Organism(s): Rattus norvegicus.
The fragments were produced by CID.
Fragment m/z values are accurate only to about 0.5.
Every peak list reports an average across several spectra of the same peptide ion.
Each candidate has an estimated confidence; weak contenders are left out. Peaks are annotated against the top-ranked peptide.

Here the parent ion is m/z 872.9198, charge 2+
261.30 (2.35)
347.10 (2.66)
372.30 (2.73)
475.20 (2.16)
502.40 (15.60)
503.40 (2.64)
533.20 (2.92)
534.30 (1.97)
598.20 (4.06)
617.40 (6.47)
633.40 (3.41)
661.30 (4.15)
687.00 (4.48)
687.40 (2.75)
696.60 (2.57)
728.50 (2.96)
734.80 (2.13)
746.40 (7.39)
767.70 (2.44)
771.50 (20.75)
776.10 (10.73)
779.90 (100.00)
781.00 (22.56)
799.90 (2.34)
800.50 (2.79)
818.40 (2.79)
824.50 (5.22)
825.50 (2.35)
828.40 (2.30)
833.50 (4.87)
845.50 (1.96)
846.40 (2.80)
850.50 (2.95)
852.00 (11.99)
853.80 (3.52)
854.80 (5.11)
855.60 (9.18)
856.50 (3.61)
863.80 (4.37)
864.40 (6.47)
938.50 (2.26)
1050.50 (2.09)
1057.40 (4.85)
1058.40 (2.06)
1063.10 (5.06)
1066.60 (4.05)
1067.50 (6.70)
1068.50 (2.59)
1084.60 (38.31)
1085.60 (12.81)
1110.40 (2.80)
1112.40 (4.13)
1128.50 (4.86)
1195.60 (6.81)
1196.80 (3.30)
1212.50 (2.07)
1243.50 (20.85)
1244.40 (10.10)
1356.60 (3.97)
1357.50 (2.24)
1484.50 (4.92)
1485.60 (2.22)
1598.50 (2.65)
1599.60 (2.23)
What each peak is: 261.30: y2 +NK | 502.40: y4 +LQ | 617.40: y5 +D | 746.40: y6 +E | 1084.60: y9 +PLK | 687.00: y11^2 +C(cam)Q | 779.90: y12^2 +W | 533.20: b4 | 661.30: b5 +Q | 1128.50: b9 | 1243.50: b10 +D | 1356.60: b11 +L | 1066.60: y9-H2O | 1067.50: y9-NH3 | 1195.60: y10-NH3 | 503.40: y4+i | 1068.50: y9-NH3+i | 1085.60: y9+i | 1244.40: b10+i | 1357.50: b11+i
Hits:
1) ADWC(cam)QPLKEDLQNK [confident]
Chemical formula: C75H117N21O25S
Calculated mass: 1743.8250 Da
Explained intensity: 57%
Species: Rattus norvegicus